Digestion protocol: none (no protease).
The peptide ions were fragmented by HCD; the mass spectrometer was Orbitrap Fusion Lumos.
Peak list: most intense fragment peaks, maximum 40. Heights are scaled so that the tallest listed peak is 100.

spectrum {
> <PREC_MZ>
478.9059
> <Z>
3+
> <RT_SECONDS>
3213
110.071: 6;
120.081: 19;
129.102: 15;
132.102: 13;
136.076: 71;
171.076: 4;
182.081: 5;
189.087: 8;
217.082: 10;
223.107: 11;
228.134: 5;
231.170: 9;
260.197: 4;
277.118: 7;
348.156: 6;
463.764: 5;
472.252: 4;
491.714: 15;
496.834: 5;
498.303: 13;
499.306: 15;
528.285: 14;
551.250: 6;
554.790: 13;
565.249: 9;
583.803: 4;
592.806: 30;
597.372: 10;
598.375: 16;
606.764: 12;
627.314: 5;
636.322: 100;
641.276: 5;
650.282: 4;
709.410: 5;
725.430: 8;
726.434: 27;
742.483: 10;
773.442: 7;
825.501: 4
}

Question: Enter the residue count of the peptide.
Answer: It has 11 residues.

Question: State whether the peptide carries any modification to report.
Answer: No.

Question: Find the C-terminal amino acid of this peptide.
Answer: Y, that is, tyrosine.

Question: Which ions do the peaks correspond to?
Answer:
y10++	636.322
imm. Y	136.076
y9++	592.806
imm. F	120.081
y8++	528.285
a2+	223.107
internal SE	217.082
internal SE-CO	189.087
y1+	182.081
y7++	463.764
b10++	627.314
y9-H2O++	583.803

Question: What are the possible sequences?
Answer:
1. YSEETLRARFY [secure, 99%]

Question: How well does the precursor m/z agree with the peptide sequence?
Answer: Since the calculated m/z is 478.9053, the error works out to +1.4 ppm.

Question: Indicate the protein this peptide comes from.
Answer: MICOS complex subunit MIC60 (IMMT, Q16891), residues 626 to 636.